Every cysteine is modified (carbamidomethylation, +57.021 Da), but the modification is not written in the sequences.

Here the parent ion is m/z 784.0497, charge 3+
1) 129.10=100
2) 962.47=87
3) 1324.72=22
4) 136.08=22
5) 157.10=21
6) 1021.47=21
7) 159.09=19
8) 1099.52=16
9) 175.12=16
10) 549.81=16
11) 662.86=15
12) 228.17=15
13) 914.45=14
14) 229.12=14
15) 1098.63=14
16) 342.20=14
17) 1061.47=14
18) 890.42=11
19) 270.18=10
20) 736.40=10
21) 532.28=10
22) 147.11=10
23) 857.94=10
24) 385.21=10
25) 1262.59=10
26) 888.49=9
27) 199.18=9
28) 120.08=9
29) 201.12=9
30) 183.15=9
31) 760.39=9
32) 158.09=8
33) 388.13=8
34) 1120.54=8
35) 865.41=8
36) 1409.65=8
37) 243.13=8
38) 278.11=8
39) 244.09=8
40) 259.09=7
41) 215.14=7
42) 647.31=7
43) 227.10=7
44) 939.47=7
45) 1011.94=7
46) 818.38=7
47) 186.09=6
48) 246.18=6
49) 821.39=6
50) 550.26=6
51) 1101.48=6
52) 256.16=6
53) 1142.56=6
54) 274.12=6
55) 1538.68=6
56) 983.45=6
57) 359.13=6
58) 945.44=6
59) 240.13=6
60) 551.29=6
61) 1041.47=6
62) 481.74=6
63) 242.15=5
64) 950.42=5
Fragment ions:
y1: 175.12
y4: 551.29
y7: 865.41
y8: 962.47
y8++: 481.74
y9: 1099.52
y9++: 550.26
y10: 1262.59
y11: 1409.65
y12: 1538.68
y15++: 890.42
y16++: 983.45
b1: 157.10
b2: 270.18
b3: 385.21
y1-NH3: 158.09
y8-NH3: 945.44
a1: 129.10
internal GQ: 186.09
internal ID-CO: 201.12
internal ID: 229.12
internal GLA: 242.15
internal YN: 278.11
internal DWG: 359.13
imm(F): 120.08
imm(Y): 136.08
imm(W): 159.09
Sequences that fit: {"[Carbamyl]-LIDWGLAEFYHPGQEYNVR": "very high"}
PTMs: carbamylation on the N-terminus; Molecular formula: C109H152N28O31; Calculated monoisotopic mass: 2349.1178 Da; Share of listed intensity explained: 55%; Bond coverage: 12 of 18

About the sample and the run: Organism of origin: Homo sapiens. Experimental condition: clinical group: histologically normal; time: fetal; material: testis; extract: basic reversed-phase peptide fractionation; method: basic reversed-phase fractionation, LTQ Orbitrap Elite; fraction: 14. enzyme=trypsin. The spectra were recorded with HCD fragmentation.